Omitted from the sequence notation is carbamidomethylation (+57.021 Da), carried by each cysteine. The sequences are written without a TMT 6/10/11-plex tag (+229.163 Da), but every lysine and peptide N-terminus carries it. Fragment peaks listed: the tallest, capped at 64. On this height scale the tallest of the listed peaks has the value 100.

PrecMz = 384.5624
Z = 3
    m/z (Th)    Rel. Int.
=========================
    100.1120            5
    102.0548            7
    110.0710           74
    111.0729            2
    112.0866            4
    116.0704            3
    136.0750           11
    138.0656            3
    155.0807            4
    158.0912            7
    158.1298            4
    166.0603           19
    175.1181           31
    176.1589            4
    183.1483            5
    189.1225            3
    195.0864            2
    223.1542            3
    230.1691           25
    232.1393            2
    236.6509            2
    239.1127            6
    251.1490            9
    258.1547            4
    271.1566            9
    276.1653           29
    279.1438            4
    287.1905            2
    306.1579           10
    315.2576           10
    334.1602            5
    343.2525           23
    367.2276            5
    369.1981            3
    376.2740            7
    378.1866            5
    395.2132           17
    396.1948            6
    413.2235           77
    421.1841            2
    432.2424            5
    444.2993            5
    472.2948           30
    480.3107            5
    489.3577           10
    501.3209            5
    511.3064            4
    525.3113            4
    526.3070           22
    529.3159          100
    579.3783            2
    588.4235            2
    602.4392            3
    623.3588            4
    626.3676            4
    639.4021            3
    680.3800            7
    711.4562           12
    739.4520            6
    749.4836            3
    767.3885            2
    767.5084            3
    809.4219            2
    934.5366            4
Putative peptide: LEGPLHTR
Confidence in the match: very high
Modified residues: only the fixed ones
Formula: C48[13C]4H87N14[15N]O14
Calculated mass: 1150.6661 Da
Precursor error: -0.7 ppm
Protein match: Thioredoxin domain-containing protein (NEMVEDRAFT_v1g199788, A7RNN7)
Organism: Nematostella vectensis
Fragment annotation:
102.0548 imm. E
110.0710 imm. H
111.0729 imm. H iso1
112.0866 imm. R-NH3
155.0807 int GP
158.0912 y1-NH3
175.1181 y1
223.1542 int LH-CO
230.1691 tag ion
239.1127 int HT
251.1490 int LH
258.1547 y2-H2O
276.1653 y2
315.2576 a1
343.2525 b1
395.2132 y3-H2O
396.1948 y3-NH3
413.2235 y3
444.2993 a2
472.2948 b2
501.3209 a3
511.3064 b3-H2O
526.3070 y4
529.3159 b3
623.3588 y5
626.3676 b4
680.3800 y6
711.4562 a5
739.4520 b5
809.4219 y7

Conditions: Sample: Nematostella vectensis. Sample details: material: decellularized mesoglea (extracellular matrix). Protease: trypsin. Mass spectrometer used: Q Exactive.